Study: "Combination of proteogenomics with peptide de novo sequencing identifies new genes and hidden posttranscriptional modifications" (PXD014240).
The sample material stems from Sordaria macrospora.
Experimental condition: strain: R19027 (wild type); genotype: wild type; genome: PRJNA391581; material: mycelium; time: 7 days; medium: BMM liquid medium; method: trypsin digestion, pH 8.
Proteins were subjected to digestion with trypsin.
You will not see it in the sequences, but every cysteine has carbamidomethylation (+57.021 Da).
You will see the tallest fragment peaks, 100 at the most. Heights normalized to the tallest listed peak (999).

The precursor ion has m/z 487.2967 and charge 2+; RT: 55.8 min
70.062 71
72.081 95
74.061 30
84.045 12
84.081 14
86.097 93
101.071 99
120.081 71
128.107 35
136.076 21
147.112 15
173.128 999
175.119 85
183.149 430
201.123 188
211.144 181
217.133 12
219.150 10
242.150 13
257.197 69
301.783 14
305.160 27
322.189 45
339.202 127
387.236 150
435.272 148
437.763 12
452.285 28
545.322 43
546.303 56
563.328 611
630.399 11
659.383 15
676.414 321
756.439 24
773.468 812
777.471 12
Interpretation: TVPLQIFR
Match confidence: very strong
Modified residues: none | Theoretical neutral mass: 972.5757 Da | Backbone bonds with an ion: 6 of 7 | Source protein: Histone-lysine N-methyltransferase, H3 lysine-9 specific dim-5 (SMACR_07345, A0A8S8ZS32) | Location: 161-168 | Taxon: Sordaria macrospora | Measured neutral mass: 972.579 Da | Order not fixed by the main ion series: T1-V2
Ion assignments: 173.128 [a2], 773.468 [y6], 563.328 [y4], 183.149 [PL-CO internal], 676.414 [y5], 201.123 [b2], 211.144 [PL internal], 387.236 [y6++], 435.272 [y3], 339.202 [PLQ internal], 101.071 [Imm-Q], 72.081 [Imm-V], 86.097 [Imm-L/I], 175.119 [y1], 120.081 [Imm-F], 546.303 [y4-NH3], 322.189 [y2], 545.322 [y4-H2O], 74.061 [a1], 452.285 [PLQI internal], 305.160 [y2-NH3], 756.439 [y6-NH3], 659.383 [y5-NH3], 242.150 [LQ internal], 84.045 [Imm-Q-NH3]